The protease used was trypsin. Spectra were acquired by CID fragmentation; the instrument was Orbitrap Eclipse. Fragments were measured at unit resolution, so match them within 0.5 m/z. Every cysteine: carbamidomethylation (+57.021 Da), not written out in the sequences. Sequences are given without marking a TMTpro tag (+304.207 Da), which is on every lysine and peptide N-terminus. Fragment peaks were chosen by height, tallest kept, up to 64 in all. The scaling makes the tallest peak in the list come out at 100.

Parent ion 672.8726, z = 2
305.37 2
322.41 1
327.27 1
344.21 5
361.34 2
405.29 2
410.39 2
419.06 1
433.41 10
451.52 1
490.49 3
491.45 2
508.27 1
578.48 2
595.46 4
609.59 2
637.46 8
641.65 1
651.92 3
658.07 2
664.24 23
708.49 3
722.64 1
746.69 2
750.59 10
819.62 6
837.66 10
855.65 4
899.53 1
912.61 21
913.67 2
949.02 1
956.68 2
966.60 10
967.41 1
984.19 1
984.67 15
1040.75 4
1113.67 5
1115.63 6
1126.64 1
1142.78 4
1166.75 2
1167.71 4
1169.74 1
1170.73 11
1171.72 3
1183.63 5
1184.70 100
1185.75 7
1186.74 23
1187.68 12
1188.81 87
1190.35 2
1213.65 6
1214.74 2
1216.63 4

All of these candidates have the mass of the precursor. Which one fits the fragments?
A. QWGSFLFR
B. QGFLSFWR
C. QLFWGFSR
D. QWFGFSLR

Answer: B
Count the b and y ions that match: 4 for A, 13 for B, 4 for C and 3 for D.

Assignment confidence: confident
Fragment assignments: 344.21 -> y2-17, 361.34 -> y2, 433.41 -> b1, 490.49 -> b2, 595.46 -> y4, 637.46 -> b3, 664.24 -> parent-18^2+, 708.49 -> y5, 750.59 -> b4, 819.62 -> b5-18, 837.66 -> b5, 855.65 -> y6, 912.61 -> y7, 913.67 -> y7 isotope, 966.60 -> b6-18, 967.41 -> b6-18 isotope, 984.67 -> b6, 1142.78 -> a7, 1170.73 -> b7, 1171.72 -> b7 isotope